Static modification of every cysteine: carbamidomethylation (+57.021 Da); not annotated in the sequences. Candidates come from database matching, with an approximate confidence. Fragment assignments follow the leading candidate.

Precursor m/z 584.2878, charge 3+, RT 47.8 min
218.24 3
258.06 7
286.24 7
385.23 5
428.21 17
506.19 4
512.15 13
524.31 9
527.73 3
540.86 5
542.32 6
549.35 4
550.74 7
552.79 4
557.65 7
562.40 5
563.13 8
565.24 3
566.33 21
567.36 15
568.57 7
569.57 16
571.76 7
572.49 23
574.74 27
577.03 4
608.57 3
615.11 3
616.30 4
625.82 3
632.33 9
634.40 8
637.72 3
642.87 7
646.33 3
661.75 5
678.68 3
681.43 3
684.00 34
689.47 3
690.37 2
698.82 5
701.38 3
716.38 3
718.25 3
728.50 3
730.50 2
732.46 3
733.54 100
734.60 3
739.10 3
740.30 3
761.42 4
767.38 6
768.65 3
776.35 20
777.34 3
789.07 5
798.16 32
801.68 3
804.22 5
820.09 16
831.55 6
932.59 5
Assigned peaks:
831.55 y8
632.33 y12^2
689.47 y14^2
286.24 b2
634.40 b6
524.31 b10^2
574.74 b11^2
Interpretation: ERSGGM[+15.9949]DAVQTVTGGLR at M+1
ID confidence: 85%
Competing matches: -
Calculated mass: 1748.8475 Da; Matched intensity: 12%; Bond coverage: 7 of 16; Taxon: Mus musculus; Residues the ladder does not order: E1-R2, D7-V9, V12-R17

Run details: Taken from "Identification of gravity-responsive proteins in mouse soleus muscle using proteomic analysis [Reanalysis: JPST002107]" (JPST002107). Organism: Mus musculus. The protease here was trypsin. Acquisition: CID on LTQ Orbitrap Elite. The fragment scans are low resolution (about ±0.5 m/z).